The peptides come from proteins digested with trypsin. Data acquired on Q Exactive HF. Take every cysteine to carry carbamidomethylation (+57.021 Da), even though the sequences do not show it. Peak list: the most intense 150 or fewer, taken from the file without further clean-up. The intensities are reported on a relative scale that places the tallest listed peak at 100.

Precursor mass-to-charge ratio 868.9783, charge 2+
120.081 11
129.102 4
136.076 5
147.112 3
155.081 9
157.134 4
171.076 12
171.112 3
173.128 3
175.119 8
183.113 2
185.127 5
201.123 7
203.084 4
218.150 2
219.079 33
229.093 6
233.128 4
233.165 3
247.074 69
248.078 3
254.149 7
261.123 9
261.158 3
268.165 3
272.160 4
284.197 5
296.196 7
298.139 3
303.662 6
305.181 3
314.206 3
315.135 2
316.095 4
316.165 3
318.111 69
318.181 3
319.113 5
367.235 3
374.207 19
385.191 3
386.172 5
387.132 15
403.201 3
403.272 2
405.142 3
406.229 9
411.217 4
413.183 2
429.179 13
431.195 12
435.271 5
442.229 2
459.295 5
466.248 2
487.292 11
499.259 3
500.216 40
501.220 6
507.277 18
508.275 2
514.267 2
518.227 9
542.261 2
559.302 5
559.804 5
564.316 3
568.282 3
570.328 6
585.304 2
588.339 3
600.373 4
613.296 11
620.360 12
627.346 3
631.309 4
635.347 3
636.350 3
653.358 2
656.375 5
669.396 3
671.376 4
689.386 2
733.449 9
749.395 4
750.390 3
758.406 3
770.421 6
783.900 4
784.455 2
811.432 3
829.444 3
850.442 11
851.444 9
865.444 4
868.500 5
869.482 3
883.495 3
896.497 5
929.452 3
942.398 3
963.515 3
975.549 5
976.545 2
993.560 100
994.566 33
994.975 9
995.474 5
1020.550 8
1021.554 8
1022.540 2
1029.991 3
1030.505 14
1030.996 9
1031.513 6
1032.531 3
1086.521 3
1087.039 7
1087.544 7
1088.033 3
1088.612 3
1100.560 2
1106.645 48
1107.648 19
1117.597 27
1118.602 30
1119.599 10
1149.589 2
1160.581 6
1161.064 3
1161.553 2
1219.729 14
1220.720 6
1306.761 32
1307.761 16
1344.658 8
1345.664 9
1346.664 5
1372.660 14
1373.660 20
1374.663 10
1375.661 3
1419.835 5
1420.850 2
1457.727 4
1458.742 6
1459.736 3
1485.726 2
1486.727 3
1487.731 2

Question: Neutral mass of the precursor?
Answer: It comes to 1735.942 Da, via (m/z − 1.00728) × 2.

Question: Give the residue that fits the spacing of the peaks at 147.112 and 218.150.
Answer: The step is 71.038; alanine (A) has residue mass 71.037 and matches it.

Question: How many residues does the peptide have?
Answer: Number of residues: 16.

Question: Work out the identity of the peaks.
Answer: y9 993.560, b3 318.111, b2 247.074, y10 1106.645, b5-H2O 500.216, y9 13C 994.566, a2 219.079, y12 1306.761, b10 13C 1118.602, b10 1117.597, y10 13C 1107.648, int. LPY 374.207, y5 507.277, y12 13C 1307.761, y11 1219.729, y6 620.360, b4 431.195, int. ILPY 487.292, b6-H2O 613.296, b10 13C2 1119.599, y7 733.449, int. PY 261.123, y4 406.229, b5 518.227, y2-NH3 201.123, int. LSI-H2O 296.196, int. ALS-H2O 254.149, b5-H2O 13C 501.220, y13 1419.835, b3 13C 319.113, y9-H2O 975.549, imm. Y 136.076, int. AL 185.127, y1-H2O 129.102, int. AL-CO 157.134, int. PY-CO 233.128, b6 631.309, int. MA 203.084, int. ALS 272.160, int. PYLLT 588.339, int. LSI 314.206, y3 305.181, a4 403.201, y1 147.112, b2 13C 248.078, int. PYLLTT 689.386, b4-H2O 413.183, y2 218.150, y9-H2O 13C 976.545, y5 13C 508.275, y13 13C 1420.850

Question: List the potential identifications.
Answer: DMALSILPYLLTTSAK
ID confidence: firm, 99%
Alternatives: none

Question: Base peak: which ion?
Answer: Assignment for m/z 993.560: y9, i.e. the last 9 residues (PYLLTTSAK), charge 1+.